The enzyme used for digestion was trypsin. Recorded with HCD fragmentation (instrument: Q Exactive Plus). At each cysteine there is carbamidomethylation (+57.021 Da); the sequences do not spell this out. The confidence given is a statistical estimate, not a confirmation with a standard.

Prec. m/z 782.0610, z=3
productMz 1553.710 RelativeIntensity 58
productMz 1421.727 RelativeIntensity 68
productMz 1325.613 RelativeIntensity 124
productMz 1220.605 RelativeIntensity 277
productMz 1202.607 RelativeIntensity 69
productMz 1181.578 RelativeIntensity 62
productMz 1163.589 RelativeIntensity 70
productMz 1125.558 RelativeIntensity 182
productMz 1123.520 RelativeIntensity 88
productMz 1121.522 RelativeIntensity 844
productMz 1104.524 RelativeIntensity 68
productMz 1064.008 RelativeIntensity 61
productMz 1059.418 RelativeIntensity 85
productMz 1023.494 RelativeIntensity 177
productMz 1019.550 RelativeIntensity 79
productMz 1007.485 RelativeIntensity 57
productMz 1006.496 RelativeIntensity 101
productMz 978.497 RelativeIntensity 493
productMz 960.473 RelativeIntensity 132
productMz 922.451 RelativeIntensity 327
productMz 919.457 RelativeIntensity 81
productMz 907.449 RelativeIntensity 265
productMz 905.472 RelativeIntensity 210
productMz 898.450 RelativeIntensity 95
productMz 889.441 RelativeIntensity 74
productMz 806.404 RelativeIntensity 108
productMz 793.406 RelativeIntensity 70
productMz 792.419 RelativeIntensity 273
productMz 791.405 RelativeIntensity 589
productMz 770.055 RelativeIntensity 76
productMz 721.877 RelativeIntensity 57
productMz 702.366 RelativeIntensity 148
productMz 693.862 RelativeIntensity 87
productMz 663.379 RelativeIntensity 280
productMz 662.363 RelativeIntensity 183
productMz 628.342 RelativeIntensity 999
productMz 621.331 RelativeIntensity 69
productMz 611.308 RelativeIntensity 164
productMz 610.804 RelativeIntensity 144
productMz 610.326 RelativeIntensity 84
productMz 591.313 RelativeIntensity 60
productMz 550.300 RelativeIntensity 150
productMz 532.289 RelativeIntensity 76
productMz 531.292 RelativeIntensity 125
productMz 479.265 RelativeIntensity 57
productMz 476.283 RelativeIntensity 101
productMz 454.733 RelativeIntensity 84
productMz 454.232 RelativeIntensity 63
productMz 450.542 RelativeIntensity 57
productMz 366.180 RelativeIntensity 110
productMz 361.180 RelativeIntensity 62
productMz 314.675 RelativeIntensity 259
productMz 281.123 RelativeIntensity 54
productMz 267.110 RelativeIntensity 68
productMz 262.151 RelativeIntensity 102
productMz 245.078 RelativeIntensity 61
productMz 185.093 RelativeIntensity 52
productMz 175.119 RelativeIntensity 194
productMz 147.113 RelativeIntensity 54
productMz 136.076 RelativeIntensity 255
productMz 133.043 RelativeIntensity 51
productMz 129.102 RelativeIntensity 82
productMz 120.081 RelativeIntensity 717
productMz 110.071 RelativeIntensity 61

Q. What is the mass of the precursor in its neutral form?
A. 2343.161 Da, the result of (m/z minus 1.00728) times 3.

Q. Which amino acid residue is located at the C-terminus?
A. R = arginine.

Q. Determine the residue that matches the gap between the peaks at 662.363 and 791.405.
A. The interval measures 129.042 and matches glutamate (E), residue mass 129.043.

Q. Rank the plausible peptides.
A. EHVIAIEDAFVNSQEWTLSR (confident)

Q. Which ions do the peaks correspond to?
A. Imm-H (110.071), Imm-F (120.081), y1 (175.119), int. ED (245.078), y2 (262.151), b2 (267.110), b3 (366.180), b8++ (454.232), y4 (476.283), b4 (479.265), b5-H2O (532.289), b5 (550.300), y5 (662.363), b6 (663.379), y6 (791.405), b7 (792.419), b8-H2O (889.441), b8 (907.449), y7 (919.457), b9-H2O (960.473), b9 (978.497), y8 (1006.496), b10 (1125.558)

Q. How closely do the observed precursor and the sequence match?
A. The m/z should be 782.0571 in theory, so the error is +5.0 ppm.

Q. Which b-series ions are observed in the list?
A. b2, b3, b4, b5, b6, b7, b8, b9 and b10.